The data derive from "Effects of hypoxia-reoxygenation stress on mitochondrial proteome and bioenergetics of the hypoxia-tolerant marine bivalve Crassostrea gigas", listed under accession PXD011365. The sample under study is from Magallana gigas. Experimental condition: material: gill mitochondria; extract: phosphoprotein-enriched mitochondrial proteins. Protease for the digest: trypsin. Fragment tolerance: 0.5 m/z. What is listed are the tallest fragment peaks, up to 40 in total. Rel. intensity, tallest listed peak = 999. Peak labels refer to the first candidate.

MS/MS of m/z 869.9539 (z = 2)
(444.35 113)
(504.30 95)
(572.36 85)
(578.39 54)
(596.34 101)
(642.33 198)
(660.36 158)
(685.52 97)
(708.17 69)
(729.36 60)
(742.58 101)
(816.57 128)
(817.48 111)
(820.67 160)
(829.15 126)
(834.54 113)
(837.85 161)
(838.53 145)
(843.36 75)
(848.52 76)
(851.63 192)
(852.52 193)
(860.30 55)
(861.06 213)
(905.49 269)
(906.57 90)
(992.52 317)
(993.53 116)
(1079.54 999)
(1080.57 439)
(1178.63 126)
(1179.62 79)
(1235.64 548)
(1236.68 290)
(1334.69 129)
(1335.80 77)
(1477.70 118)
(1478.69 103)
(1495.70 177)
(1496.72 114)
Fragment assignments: 444.35 is y4, 504.30 is b5, 572.36 is y5, 642.33 is b7-H2O, 660.36 is b7, 685.52 is y6, 729.36 is b8-H2O, 848.52 is y7, 861.06 is parent-H2O++, 905.49 is y8, 906.57 is y8 13C, 992.52 is y9, 993.53 is y9 13C, 1079.54 is y10, 1080.57 is y10 13C, 1178.63 is y11, 1179.62 is y11 13C, 1235.64 is y12, 1236.68 is y12 13C, 1334.69 is y13, 1335.80 is y13 13C, 1477.70 is b15-H2O, 1495.70 is b15, 1496.72 is b15 13C
ID: LGSM[Oxidation]VGVSSGYIQSLPK (99%)
Formula: C76H127N19O25S
Bonds covered: 11 of 16
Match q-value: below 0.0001
Precursor neutral mass: 1737.893 Da
Residues the ladder does not order: L1-M4, S14-L15, P16-K17